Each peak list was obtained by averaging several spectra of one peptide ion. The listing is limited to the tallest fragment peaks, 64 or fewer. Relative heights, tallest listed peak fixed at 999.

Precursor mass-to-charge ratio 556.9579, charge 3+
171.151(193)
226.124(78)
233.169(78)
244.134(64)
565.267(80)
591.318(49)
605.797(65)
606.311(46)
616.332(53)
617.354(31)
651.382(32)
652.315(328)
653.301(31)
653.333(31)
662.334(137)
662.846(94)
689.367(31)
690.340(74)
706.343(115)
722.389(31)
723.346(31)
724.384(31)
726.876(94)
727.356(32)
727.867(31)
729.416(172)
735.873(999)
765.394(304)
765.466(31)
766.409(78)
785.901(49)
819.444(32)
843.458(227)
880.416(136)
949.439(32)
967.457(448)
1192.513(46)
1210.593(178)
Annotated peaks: 565.267 = y4; 652.315 = y5 +S; 765.394 = y6 +L; 880.416 = y7 +D; 967.457 = y8 +S; 1210.593 = y10 +DK; 605.797 = y10²⁺; 662.334 = y11²⁺ +I; 735.873 = y12²⁺ +F; 949.439 = y8-H2O; 653.333 = y11-H2O²⁺; 726.876 = y12-H2O²⁺; 727.356 = y12-NH3²⁺; 617.354 = b11-H2O²⁺; 171.151 = a2; 244.134 = int DK; 662.846 = y11²⁺+i; 727.867 = y12-NH3²⁺+i; 766.409 = y6+i
Candidates:
1) VVFIDKSDLSFQDR: firm
Explained intensity: 73%
Cleavages seen: 8 of 13

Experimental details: organism=Zea mays. Fragmentation method: CID.